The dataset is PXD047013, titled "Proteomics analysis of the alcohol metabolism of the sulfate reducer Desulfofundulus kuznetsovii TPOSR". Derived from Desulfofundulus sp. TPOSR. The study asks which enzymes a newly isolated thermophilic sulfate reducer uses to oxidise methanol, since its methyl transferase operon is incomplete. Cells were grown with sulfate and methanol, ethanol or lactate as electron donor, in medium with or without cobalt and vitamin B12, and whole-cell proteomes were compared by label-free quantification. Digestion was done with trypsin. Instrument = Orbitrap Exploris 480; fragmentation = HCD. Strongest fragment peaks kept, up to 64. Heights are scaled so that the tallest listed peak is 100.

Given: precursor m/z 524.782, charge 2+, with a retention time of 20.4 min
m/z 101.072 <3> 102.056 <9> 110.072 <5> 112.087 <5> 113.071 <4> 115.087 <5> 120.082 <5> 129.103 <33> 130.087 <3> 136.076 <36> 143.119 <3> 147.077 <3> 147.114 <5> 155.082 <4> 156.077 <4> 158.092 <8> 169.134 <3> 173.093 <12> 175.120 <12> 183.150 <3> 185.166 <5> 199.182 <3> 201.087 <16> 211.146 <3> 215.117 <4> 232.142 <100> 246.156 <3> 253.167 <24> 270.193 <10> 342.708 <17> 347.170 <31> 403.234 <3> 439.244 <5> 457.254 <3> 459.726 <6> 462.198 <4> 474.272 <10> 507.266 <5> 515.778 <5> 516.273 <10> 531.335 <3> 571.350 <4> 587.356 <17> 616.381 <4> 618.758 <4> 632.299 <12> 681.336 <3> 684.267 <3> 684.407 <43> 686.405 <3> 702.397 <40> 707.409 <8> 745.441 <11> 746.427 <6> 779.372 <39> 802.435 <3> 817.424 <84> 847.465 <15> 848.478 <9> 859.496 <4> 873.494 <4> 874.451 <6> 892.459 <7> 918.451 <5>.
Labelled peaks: 112.087 immonium R-NH3; 120.082 immonium F; 158.092 y1-NH3; 175.120 y1; 215.117 y2-NH3; 232.142 y2; 253.167 b2-NH3; 270.193 b2; 347.170 y3; 457.254 b4-NH3; 459.726 y8-NH3(2+); 462.198 y4; 515.778 prec-H2O(2+); 516.273 prec-NH3(2+); 632.299 y6; 702.397 b6; 779.372 y7; 817.424 b7; 874.451 b8; 918.451 y8-NH3
Sequence: LRFGLDDGR - firm, 99%
Molecular formula: C45H73N15O14 | Monoisotopic mass: 1047.5461 Da | Intensity explained: 54% | Observed mass: 1047.549 Da | Stretches of unproven order: L1-R2, G4-L5